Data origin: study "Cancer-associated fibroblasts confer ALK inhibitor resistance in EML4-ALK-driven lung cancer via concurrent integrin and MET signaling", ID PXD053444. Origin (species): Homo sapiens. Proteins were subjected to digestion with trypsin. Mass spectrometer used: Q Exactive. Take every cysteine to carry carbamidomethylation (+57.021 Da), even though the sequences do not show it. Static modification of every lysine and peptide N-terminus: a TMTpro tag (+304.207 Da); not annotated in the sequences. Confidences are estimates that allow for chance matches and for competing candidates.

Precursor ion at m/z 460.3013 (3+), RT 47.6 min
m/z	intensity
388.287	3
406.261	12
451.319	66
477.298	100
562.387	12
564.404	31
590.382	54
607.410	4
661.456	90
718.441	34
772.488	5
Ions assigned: 451.319 (y1 +K), 564.404 (y2 +L), 661.456 (y3 +P), 406.261 (b1 +T), 477.298 (b2 +A), 590.382 (b3 +L), 718.441 (b4 +Q), 772.488 (y4-NH3), 562.387 (a3)
Proposed sequence: TALQPLK
Match probability: 99%
Modified residues: only the fixed ones
Chemical formula: C51[13C]14H113N11[15N]4O16
Precursor mass error: -1.5 ppm
Cleavages seen: 6 of 6
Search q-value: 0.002
Species: Homo sapiens